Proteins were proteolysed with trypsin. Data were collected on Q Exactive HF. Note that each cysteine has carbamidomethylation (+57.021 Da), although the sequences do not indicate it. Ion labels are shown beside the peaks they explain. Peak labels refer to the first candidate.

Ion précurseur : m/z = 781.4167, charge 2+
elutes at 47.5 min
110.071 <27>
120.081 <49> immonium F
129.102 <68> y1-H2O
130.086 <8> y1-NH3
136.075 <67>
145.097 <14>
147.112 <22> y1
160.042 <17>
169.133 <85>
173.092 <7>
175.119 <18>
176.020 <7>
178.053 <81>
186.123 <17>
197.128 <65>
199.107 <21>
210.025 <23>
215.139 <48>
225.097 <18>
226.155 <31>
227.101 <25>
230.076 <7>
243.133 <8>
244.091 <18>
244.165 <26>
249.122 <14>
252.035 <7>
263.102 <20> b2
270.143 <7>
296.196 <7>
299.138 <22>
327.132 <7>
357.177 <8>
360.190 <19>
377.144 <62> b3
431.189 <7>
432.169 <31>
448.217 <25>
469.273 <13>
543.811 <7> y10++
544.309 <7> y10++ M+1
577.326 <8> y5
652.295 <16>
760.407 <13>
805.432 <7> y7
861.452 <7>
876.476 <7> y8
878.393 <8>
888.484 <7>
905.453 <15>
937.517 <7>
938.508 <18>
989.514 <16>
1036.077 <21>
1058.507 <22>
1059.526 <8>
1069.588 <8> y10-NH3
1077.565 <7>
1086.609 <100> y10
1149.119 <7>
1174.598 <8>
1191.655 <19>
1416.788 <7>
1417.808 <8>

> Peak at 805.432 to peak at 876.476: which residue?
Here the gap is 71.044, a match for alanine (A) with its residue mass of 71.037.

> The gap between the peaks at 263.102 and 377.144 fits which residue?
Measured gap 114.042 versus residue mass 114.043: a match to asparagine (N).

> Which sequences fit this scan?
FDNVPLALDTSNKK - 99%